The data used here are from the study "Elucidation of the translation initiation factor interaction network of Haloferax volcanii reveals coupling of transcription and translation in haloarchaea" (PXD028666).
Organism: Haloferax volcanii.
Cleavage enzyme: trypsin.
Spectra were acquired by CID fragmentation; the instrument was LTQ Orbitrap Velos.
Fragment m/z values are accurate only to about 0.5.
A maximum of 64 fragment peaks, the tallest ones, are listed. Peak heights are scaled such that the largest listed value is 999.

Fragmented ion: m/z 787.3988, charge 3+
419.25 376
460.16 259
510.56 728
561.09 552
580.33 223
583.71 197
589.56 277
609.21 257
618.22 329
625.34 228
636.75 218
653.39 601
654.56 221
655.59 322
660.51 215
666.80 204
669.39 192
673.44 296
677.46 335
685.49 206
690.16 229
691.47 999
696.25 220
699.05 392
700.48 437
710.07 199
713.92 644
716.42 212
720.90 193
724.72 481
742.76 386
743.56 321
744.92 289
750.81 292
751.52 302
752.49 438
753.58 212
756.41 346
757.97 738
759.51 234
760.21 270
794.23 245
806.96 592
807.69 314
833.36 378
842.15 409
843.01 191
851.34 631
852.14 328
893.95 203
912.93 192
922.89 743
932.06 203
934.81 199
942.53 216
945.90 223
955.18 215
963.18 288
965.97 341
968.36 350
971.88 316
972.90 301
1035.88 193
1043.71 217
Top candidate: RVYPHHNDTGGFFTAKLEVTA
ID confidence: 99%
Alternatives: none in contention
Modified residues: none | Chemical formula: C107H158N30O31 | Calculated monoisotopic mass: 2359.1709 Da | Intensity explained: 31% | Cleavages seen: 8 of 20
Peak assignments:
691.47 b12^2
922.89 y17^2
757.97 b20^3
510.56 b8^2 or b13^3
851.34 b15^2
653.39 b5
561.09 b9^2
419.25 y4 or b3
618.22 b11^2
971.88 y18^2 or b17^2
589.56 b10^2
654.56 b5 M+1
660.51 y6